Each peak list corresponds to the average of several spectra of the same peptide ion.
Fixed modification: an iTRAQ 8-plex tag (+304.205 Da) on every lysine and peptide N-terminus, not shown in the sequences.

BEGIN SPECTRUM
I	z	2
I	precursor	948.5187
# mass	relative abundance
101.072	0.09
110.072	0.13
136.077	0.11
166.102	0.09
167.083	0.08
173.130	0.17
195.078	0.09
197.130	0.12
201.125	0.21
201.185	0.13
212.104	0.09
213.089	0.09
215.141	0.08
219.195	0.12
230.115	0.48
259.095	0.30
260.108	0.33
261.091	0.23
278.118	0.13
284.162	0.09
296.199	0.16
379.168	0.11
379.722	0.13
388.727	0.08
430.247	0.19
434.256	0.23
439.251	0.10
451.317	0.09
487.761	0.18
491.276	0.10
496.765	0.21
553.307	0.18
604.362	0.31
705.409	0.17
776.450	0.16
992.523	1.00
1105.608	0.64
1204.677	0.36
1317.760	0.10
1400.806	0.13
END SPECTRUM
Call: EGITATDLVLTVTQM - near certain
Chemical formula: C75[13C]7H142N19[15N]O28S
Theoretical neutral mass: 1895.0228 Da
From protein: Aconitate hydratase A (acnA, P25516)
Protein positions: 260-274
Organism: Escherichia coli
Residues whose order the peaks leave open: T6-D7, T11-V12, Q14-M15
Assigned peaks: 992.52 b7, 1105.61 b8, 230.12 int TQ, 1204.68 b9, 260.11 y2-18, 604.36 b3, 434.26 b1, 261.09 y2-17, 201.13 int TV, 705.41 b4, 173.13 int TV-28, 776.45 b5, 278.12 y2, 1400.81 b11-18, 197.13 int IT-18, 379.17 y3, 491.28 b2, 1317.76 b10, 212.10 int TQ-18, 101.07 imm. Q, 215.14 int IT

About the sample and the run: Taxon: Escherichia coli. The fragments were produced by HCD.